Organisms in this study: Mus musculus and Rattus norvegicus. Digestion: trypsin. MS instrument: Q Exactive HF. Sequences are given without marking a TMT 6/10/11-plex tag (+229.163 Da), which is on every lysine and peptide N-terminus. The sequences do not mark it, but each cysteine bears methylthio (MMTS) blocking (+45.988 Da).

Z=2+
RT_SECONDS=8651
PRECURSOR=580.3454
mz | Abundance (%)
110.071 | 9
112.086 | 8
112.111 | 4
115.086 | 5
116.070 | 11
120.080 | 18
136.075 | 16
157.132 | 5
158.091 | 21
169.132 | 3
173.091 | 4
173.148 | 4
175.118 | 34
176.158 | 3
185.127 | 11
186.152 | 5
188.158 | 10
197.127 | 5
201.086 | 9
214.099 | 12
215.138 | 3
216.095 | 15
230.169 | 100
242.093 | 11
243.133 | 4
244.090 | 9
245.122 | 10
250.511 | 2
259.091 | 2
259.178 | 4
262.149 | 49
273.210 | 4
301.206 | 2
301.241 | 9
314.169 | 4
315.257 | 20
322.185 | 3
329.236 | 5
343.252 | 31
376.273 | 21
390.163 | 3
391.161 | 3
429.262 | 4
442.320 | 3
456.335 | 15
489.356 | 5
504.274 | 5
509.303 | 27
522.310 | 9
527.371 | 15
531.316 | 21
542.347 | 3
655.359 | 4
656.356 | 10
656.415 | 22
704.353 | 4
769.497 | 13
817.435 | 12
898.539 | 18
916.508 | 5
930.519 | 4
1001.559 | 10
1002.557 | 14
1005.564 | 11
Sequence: LIAELESR 99%
Mods: only the fixed ones | Monoisotopic mass: 1158.6811 Da | Mass error: -4.2 ppm | Backbone bonds with an ion: 7 of 7 | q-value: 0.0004 | Precursor neutral mass: 1158.676 Da | Residues the ladder does not order: none
Matched peaks:
- 175.118: y1+ +R
- 262.149: y2+ +S
- 504.274: y4+ +LE
- 704.353: y6+ +AE
- 817.435: y7+ +I
- 343.252: b1+ +L
- 456.335: b2+ +I
- 527.371: b3+ +A
- 656.415: b4+ +E
- 769.497: b5+ +L
- 898.539: b6+ +E
- 158.091: y1-NH3+
- 245.122: y2-NH3+
- 315.257: a1+
- 314.169: int. IAE
- 112.086: imm. R-NH3
- 230.169: tag ion